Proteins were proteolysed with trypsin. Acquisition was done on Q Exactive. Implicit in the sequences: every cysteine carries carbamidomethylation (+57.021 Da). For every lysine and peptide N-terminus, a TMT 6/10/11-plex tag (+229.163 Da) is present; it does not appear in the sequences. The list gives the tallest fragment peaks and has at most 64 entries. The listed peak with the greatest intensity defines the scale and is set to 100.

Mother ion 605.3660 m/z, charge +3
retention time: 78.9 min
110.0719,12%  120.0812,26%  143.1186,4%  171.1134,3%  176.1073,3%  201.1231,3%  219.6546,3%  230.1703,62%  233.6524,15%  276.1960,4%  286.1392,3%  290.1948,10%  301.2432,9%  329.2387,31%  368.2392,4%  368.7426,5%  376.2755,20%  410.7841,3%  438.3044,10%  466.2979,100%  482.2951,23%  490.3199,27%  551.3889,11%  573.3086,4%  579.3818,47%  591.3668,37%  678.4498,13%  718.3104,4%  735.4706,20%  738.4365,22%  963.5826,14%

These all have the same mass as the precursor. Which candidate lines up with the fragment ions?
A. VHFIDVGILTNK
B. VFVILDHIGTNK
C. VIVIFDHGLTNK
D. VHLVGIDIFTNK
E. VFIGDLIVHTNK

D, i.e. VHLVGIDIFTNK. The counts of b and y ions that match are 6 for A, 4 for B, 4 for C, 14 for D and 4 for E.

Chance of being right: 0.99
What each peak is: 376.2755 (y1), 490.3199 (y2), 591.3668 (y3), 738.4365 (y4), 329.2387 (b1), 466.2979 (b2), 233.6524 (b2++), 579.3818 (b3), 290.1948 (b3++), 678.4498 (b4), 735.4706 (b5), 368.2392 (b5++), 963.5826 (b7), 482.2951 (b7++), 301.2432 (a1), 438.3044 (a2), 551.3889 (a3), 143.1186 (GI-CO internal), 171.1134 (GI internal), 286.1392 (GID internal), 110.0719 (imm H), 120.0812 (imm F), 230.1703 (whole tag)